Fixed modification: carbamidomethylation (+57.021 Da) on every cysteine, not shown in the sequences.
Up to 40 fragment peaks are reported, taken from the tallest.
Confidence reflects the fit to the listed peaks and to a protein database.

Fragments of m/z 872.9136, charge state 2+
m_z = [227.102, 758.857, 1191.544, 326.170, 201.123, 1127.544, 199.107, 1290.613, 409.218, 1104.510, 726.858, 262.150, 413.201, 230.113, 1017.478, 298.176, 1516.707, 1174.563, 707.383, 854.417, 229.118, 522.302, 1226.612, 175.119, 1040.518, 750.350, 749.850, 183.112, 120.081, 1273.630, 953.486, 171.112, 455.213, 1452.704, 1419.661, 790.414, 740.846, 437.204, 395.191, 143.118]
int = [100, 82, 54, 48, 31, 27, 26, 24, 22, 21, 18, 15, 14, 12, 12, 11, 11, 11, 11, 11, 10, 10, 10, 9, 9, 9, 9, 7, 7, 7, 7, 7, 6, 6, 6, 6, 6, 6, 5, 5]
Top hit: EVPEVSSYM(ox)NALFSR
Certainty: 99%
PTMs: oxidation on M9
Formula: C76H117N19O26S
Calculated monoisotopic mass: 1743.8138 Da
Matched intensity: 92%
Bonds covered: 12 of 14
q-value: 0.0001
Protein match: GST N-terminal domain-containing protein (AXG93_2884s1010, A0A176WL13)
Position in protein: 251-265
Protein's organism: Marchantia polymorpha
Observed mass: 1743.813 Da
Explained peaks: 175.119 -> y1+ +R; 262.150 -> y2+ +S; 409.218 -> y3+ +F; 522.302 -> y4+ +L; 707.383 -> y6+ +NA; 854.417 -> y7+ +M(ox); 1017.478 -> y8+ +Y; 1104.510 -> y9+ +S; 1191.544 -> y10+ +S; 1290.613 -> y11+ +V; 1419.661 -> y12+ +E; 1516.707 -> y13+ +P; 758.857 -> y13++; 229.118 -> b2+ +EV; 326.170 -> b3+ +P; 455.213 -> b4+ +E; 790.414 -> y7-CH4SO+; 953.486 -> y8-CH4SO+; 1040.518 -> y9-CH4SO+; 1127.544 -> y10-CH4SO+; 1226.612 -> y11-CH4SO+; 1452.704 -> y13-CH4SO+; 726.858 -> y13-CH4SO++; 749.850 -> y13-H2O++; 750.350 -> y13-NH3++; 437.204 -> b4-H2O+; 201.123 -> a2+; 298.176 -> a3+; 199.107 -> internal PE-CO; 227.102 -> internal PE; 413.201 -> internal PEVS; 120.081 -> immonium F

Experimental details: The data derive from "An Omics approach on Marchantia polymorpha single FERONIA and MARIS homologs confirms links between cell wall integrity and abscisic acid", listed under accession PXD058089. Origin (species): Marchantia polymorpha. Sample details: run type: fraction series; material: thallus with rhizoids; pooled conditions: Tak-1, Tak-2, Mpfer-1, Mpmri-1; extract: strong cation exchange fractionation; fraction: SCX fraction 7. Enzymatic digestion was performed using trypsin. Mass spectrometer: Q Exactive Plus. Fragmentation method: HCD.